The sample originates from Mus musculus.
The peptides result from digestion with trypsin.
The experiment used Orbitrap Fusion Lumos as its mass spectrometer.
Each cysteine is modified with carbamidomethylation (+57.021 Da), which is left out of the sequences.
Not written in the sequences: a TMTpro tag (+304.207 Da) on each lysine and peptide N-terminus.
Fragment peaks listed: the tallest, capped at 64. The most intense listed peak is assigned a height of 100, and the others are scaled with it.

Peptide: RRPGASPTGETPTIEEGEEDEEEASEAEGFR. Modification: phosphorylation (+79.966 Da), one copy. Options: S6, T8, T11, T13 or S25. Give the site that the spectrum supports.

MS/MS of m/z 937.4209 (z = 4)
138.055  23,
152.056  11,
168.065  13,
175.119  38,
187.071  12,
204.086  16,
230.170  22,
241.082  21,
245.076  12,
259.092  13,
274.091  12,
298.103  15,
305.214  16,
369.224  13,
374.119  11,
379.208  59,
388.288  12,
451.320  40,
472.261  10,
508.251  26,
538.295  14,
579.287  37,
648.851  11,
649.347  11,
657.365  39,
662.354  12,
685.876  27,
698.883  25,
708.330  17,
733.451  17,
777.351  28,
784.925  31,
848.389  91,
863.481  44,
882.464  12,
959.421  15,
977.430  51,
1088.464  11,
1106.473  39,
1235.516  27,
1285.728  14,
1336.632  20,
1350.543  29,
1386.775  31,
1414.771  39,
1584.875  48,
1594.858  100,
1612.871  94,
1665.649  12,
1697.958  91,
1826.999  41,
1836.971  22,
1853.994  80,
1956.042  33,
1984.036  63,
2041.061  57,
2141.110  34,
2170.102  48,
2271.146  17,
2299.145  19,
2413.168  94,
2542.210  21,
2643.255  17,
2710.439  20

Looking at b13 at 1612.871, b16 at 1984.036 and b17 at 2041.061, the match is with S25, not with T13. On the basis of b13 at 1612.871, b16 at 1984.036 and b17 at 2041.061, the site that fits is S25, not T11. The evidence from b13 at 1612.871, b16 at 1984.036 and b17 at 2041.061 fits S25 and not T8. The location is S25: RRPGASPTGETPTIEEGEEDEEEAS(+79.97)EAEGFR.

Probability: 99%
Marked peaks:
175.119 y1
187.071 int(GE)
241.082 int(EE-H2O)
245.076 int(ED)
259.092 int(EE)
305.214 intact tag
374.119 int(EED)
379.208 y3
472.261 b11+++
508.251 y4
538.295 b13+++
579.287 y5
648.851 b10-NH3++
649.347 b10-NH3++ isotope
657.365 b10++
698.883 b11-H2O++
708.330 y6
777.351 y7-H3PO4
848.389 y8-H3PO4
863.481 b14++
977.430 y9-H3PO4
1106.473 y10-H3PO4
1235.516 y11-H3PO4
1336.632 b22++
1350.543 y12-H3PO4
1386.775 a11
1414.771 b11
1584.875 a13
1594.858 b13-H2O
1612.871 b13
1665.649 y15-H3PO4
1836.971 b15-H2O
1956.042 a16
1984.036 b16
2041.061 b17
2170.102 b18
2271.146 a19
2299.145 b19